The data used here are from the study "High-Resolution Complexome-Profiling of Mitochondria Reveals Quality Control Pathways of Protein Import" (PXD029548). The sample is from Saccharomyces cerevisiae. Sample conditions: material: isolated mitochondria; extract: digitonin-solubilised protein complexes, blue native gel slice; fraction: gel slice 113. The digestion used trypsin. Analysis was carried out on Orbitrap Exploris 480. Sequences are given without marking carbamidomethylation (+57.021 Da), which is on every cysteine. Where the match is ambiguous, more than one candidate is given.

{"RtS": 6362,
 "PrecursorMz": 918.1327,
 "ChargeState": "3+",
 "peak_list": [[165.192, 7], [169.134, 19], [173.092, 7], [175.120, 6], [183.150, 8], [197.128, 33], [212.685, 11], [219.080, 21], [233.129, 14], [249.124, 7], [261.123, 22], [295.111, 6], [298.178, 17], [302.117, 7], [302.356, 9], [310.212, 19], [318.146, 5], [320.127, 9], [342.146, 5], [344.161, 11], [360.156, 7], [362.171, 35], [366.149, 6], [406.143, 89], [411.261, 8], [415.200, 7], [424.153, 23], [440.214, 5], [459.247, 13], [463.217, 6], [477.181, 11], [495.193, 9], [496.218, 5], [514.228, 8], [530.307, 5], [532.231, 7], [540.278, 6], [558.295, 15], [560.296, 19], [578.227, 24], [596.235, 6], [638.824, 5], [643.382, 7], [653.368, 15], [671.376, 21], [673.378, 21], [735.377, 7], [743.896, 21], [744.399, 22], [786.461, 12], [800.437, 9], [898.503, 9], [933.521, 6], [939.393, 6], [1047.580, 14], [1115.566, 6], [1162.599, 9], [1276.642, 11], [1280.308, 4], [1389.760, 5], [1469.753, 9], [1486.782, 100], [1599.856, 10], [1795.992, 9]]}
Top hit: EFM(+15.99)ATPYTPVIPINDNFIITHFR (prob. 99%)
PTMs: oxidation on M3
Formula: C129H190N30O35S
Monoisotopic mass: 2751.3731 Da
Precursor mass error: +1.2 ppm
Cleavages seen: 15 of 22
Protein's organism: Saccharomyces cerevisiae
Precursor neutral mass: 2751.376 Da
Residues whose order the peaks leave open: E1-M3, P6-T8, P9-V10, P12-I13, H21-F22
Fragment ions: y12 at 1486.782; b3-18 at 406.143; internal TPY at 362.171; internal PV at 197.128; b5-18 at 578.227; b3 at 424.153; y12^2 M+1 at 744.399; internal PY at 261.123; y12^2 at 743.896; y5 at 673.378; internal M(+15.99)A at 219.080; internal PYTPVI at 671.376; y4 at 560.296; internal PVI at 310.212; internal PV-28 at 169.134; internal TPV at 298.178; internal PYTPV at 558.295; y8 at 1047.580; internal PY-28 at 233.129; y3 at 459.247; y6 at 786.461; y10 at 1276.642; internal TPY-18 at 344.161; b4-18 at 477.181; y13 at 1599.856; y9 at 1162.599; y15^2 at 898.503; y13^2 at 800.437; internal M(+15.99)AT at 320.127; y15 at 1795.992; y12-17 at 1469.753; b4 at 495.193; internal TPVI at 411.261; internal M(+15.99)AT-18 at 302.117; internal AT at 173.092; y12-17^2 at 735.377; b3-64 at 360.156; a2 at 249.124; y7 at 933.521; b5 at 596.235; y1 at 175.120; internal FM(+15.99) at 295.111; b8-18 at 939.393; internal FM(+15.99)A at 366.149; internal TPYT at 463.217; y10^2 at 638.824; internal PIND at 440.214